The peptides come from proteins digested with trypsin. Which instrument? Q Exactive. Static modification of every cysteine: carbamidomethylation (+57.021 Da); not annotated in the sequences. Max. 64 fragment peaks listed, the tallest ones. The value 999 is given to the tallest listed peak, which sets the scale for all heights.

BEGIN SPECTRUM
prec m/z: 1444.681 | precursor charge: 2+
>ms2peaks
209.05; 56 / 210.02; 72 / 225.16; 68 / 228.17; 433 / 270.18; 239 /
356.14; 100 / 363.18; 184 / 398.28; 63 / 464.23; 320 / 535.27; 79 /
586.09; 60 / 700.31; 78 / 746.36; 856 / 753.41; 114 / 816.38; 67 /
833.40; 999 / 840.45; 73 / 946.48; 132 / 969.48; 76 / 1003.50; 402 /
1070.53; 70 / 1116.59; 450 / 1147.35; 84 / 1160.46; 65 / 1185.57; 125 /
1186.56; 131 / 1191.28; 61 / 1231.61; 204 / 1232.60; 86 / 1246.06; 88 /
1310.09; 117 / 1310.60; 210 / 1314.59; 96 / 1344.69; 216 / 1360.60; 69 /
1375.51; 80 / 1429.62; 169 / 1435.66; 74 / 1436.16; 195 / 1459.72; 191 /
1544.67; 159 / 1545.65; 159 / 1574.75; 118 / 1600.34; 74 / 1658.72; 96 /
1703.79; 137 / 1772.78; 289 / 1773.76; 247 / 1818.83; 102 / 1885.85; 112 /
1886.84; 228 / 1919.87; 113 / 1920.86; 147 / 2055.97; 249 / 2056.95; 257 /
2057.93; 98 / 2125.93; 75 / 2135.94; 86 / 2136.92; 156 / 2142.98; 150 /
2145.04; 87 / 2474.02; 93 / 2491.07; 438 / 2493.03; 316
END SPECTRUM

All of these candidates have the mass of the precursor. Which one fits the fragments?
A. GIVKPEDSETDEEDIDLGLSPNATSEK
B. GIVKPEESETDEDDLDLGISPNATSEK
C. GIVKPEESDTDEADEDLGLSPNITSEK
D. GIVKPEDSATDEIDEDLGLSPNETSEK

B, GIVKPEESETDEDDLDLGISPNATSEK. Match counts for b and y ions: 22 for A, 33 for B, 10 for C and 7 for D.

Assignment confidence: confident, 99%
Peak identities: 363.18 (y_3+), 464.23 (y_4+), 535.27 (y_5+), 746.36 (y_7+), 833.40 (y_8+), 946.48 (y_9+), 1003.50 (y_10+), 1116.59 (y_11+), 1231.61 (y_12+), 1344.69 (y_13+), 1459.72 (y_14+), 1574.75 (y_15+), 1703.79 (y_16+), 1818.83 (y_17+), 1919.87 (y_18+), 2135.94 (y_20+), 2491.07 (y_23+), 1246.06 (y_23++), 1310.09 (y_24++), 270.18 (b_3+), 398.28 (b_4+), 753.41 (b_7+), 840.45 (b_8+), 969.48 (b_9+), 1070.53 (b_10+), 1185.57 (b_11+), 1314.59 (b_12+), 1429.62 (b_13+), 1544.67 (b_14+), 1772.78 (b_16+), 1885.85 (b_17+), 2055.97 (b_19+), 2142.98 (b_20+), 816.38 (y_8-NH3+), 2474.02 (y_23-NH3+), 2125.93 (b_20-NH3+), 1435.66 (p-H2O++), 1436.16 (p-NH3++), 228.17 (int VK), 356.14 (int PEE), 1310.60 (y_24++ isotope), 1886.84 (b_17+ isotope), 1920.86 (y_18+ isotope)